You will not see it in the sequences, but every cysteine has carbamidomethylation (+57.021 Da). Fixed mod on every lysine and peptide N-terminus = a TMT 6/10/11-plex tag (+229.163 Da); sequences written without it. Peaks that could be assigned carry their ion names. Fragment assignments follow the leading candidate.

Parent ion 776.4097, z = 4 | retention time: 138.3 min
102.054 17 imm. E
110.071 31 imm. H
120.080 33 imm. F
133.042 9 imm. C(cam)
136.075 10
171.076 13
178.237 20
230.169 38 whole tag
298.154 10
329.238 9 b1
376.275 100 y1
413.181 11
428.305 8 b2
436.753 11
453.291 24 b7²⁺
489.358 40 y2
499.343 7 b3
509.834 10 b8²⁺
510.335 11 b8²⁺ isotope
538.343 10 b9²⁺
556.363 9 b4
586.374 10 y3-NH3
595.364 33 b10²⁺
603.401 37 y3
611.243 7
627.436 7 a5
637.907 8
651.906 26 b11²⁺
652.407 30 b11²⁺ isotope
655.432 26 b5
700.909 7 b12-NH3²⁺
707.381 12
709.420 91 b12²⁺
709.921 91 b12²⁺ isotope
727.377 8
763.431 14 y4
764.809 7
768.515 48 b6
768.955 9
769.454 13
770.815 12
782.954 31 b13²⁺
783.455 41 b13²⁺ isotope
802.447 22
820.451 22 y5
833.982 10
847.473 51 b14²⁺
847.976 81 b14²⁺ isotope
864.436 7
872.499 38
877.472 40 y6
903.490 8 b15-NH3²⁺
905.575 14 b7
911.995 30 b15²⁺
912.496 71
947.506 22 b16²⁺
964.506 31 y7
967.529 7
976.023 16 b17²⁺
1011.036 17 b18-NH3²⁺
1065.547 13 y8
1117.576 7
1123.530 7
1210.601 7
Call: VVAGVLHLGNIDFEEAGSTSGGCNLK
Estimated confidence: 99%
Calculated monoisotopic mass: 3101.6221 Da
Error: -4.0 ppm
Bond coverage: 25 of 25
Precursor neutral mass: 3101.610 Da
Residues whose order the peaks leave open: none

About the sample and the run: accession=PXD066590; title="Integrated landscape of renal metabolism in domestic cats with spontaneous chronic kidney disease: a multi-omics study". organism=Felis catus. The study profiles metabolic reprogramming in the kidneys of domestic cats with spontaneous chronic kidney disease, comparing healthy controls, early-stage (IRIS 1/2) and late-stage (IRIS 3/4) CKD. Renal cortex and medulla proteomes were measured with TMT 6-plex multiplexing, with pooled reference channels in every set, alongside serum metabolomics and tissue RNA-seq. Experimental condition: material: kidney cortex. Digestion: trypsin. Measurements were performed with Orbitrap Fusion Lumos as the instrument.